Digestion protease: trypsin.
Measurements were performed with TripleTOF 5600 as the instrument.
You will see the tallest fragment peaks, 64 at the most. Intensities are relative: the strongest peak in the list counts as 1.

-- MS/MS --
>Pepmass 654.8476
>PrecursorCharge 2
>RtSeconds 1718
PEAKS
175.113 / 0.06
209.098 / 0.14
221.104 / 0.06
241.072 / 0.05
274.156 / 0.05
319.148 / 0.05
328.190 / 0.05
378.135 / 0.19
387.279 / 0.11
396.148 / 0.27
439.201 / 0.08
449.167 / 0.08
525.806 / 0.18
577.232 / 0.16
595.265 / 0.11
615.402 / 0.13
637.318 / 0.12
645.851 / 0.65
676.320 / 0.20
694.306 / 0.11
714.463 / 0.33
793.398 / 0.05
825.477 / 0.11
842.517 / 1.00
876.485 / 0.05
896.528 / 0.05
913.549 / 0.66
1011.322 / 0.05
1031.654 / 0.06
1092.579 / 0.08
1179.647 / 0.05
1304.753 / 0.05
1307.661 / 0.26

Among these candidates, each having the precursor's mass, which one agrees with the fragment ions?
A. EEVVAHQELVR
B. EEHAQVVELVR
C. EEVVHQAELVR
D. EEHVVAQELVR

B, that is, EEHAQVVELVR. Matched b and y ions: 4 for A, 9 for B, 4 for C and 6 for D.

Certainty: near certain
Ions assigned: 842.517 [y7]; 913.549 [y8]; 645.851 [precursor-H2O++]; 714.463 [y6]; 396.148 [b3]; 378.135 [b3-H2O]; 525.806 [y9++]; 577.232 [b5-H2O]; 825.477 [y7-NH3]; 387.279 [y3]; 694.306 [b6]; 328.190 [int VVE]; 793.398 [b7]; 896.528 [y8-NH3]; 1179.647 [y10]